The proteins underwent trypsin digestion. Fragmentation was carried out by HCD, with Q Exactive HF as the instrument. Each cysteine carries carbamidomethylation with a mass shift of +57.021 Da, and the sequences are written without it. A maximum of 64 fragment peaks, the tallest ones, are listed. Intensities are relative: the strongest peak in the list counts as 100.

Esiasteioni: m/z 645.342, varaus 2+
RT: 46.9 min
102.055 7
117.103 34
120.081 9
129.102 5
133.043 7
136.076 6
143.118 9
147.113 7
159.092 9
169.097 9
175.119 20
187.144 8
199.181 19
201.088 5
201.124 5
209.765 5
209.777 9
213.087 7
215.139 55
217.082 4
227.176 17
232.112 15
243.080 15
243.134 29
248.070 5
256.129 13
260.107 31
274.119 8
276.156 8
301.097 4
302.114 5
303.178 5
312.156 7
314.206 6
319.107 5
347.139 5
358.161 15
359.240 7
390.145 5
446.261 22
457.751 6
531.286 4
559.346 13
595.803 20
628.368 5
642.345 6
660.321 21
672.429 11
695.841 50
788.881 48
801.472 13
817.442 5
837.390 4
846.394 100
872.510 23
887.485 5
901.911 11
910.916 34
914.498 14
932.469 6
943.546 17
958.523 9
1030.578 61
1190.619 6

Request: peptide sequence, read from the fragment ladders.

Precursor (2+) at m/z 645.342: neutral mass 1288.669 Da.

The y ladder begins at 19.018 (water plus a proton) and is read from the C-terminus:
y1 147.113: +128.095 = K
y2 276.156: +129.043 = E
y4 446.261: +170.105 = a gap (could be A + V, or G + L/I, in either order)
y5 559.346: +113.085 = L/I
y6 672.429: +113.083 = L/I
y7 801.472: +129.043 = E
y8 872.510: +71.038 = A
y9 943.546: +71.036 = A
y10 1030.578: +87.032 = S
y11 1190.619: +160.041 = C(+57.02)
Remainder from the last y ion to MH+: 99.06 = V

Stepping through the b ions from the N-terminus, beginning from a proton (1.007):
b2 260.107: +259.100 = a gap (could be C(+57.02) + V, or M + Q, in either order)
b3 347.139: +87.032 = S

That gives VCSAAELL<gap 170.105>EK; these steps do not settle the rest. L stands for leucine or isoleucine, which have the same mass.

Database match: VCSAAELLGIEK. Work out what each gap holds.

GI weighs 170.106, for the gap of 170.105.
Whole peptide: calculated 1288.670 Da, measured 1288.669.

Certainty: 0.99
Marked peaks: 147.11 [y1], 276.16 [y2], 446.26 [y4], 559.35 [y5], 672.43 [y6], 801.47 [y7], 872.51 [y8], 943.55 [y9], 1030.58 [y10], 1190.62 [y11], 595.80 [y11(2+)], 260.11 [b2], 347.14 [b3], 129.10 [y1-H2O], 232.11 [a2], 301.10 [internal CSA-H2O], 319.11 [internal CSA], 390.15 [internal CSAA], 102.06 [immonium E], 133.04 [immonium C(cam)]